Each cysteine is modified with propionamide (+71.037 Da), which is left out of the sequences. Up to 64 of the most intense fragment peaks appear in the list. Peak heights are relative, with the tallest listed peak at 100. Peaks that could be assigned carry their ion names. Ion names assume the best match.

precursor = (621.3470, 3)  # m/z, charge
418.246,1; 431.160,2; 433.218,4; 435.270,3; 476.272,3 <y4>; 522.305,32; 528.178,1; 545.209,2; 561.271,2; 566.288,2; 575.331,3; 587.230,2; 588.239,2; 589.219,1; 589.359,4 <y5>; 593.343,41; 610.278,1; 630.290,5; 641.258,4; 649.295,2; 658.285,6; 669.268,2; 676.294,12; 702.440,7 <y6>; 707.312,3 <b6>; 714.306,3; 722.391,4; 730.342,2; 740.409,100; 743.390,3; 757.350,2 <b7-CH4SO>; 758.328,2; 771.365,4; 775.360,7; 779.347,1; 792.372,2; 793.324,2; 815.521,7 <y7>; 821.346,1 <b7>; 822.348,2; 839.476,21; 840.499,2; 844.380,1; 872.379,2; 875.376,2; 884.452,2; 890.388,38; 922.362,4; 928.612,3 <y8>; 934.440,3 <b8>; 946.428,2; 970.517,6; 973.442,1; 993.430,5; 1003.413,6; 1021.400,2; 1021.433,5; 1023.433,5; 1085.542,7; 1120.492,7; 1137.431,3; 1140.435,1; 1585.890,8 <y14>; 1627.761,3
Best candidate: YIPDAM[+15.9949]NLILLLVTEK (probable)
Mods: oxidation on M6
Formula: C86H144N18O25S
Theoretical neutral mass: 1861.0271 Da
Mass error: -4.2 ppm
Bond coverage: 8 of 15
From protein: Leucine-rich PPR motif-containing protein, mitochondrial (LRPPRC, P42704)
Taxon: Homo sapiens
Order not fixed by the main ion series: Y1-I2, P3-M6, V13-K16

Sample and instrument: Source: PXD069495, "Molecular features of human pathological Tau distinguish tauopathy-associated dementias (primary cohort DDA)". Source organism: Homo sapiens. Experimental condition: material: cerebral cortex; clinical group: chronic traumatic encephalopathy; extract: sarkosyl-insoluble fraction. The protein sample was treated with trypsin for digestion. Spectra were acquired on timsTOF Pro.